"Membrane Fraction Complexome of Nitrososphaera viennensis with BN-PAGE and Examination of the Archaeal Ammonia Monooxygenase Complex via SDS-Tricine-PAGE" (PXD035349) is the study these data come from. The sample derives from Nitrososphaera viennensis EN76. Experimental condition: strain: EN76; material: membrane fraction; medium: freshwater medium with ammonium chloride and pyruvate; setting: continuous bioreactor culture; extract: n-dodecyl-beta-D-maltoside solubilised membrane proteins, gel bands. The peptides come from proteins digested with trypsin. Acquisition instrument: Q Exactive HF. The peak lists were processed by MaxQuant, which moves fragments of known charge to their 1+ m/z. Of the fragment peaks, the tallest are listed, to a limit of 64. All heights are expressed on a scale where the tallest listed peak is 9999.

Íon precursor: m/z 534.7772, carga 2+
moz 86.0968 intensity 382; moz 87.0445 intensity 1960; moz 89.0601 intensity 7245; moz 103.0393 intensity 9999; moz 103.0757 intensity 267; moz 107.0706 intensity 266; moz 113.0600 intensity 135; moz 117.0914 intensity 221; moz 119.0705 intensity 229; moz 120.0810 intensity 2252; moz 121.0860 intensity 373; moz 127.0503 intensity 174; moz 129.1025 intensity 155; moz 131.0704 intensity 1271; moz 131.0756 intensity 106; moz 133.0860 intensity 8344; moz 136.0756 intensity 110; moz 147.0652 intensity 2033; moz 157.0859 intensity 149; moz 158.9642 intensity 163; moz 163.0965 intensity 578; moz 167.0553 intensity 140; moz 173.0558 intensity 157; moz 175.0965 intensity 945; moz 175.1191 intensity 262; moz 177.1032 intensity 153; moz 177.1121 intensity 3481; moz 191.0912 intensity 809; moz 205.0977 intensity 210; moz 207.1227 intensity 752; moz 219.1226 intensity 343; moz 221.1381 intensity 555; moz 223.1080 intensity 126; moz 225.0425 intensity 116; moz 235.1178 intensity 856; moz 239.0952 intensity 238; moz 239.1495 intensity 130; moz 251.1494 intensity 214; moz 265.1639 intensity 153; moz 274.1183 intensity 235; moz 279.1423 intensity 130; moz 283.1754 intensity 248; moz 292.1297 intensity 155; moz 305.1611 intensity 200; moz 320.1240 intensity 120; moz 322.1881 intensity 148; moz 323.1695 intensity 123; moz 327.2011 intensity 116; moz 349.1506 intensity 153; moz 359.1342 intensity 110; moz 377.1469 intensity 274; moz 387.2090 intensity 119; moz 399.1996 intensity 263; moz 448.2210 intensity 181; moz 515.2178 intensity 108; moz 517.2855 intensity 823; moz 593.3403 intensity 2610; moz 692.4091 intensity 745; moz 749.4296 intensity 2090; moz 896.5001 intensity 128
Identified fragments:
- 86.0968: immonium L/I
- 120.0810: immonium F
- 121.0860: immonium F isotope
- 173.0558: b2
- 175.1191: y1
- 292.1297: a3
- 305.1611: y2-NH3
- 320.1240: b3
- 322.1881: y2
- 349.1506: a4
- 359.1342: b4-H2O
- 377.1469: b4
- 593.3403: y5
- 692.4091: y6
- 749.4296: y7
- 896.5001: y8
Proposed peptide: N(+0.98)GFGVGTIFR
Certainty: 98%
PTMs: deamidation on N1
Monoisotopic mass: 1067.5400 Da
Mass error: -0.1 ppm
Backbone bonds with an ion: 6 of 9
Protein: Putative polyketide cyclase/dehydrase (NVIE_027600, A0A060HUD3)
Residues: 46-55
Organism: Nitrososphaera viennensis
Measured neutral mass: 1067.540 Da
Residues whose order the peaks leave open: N1-G2, G6-I8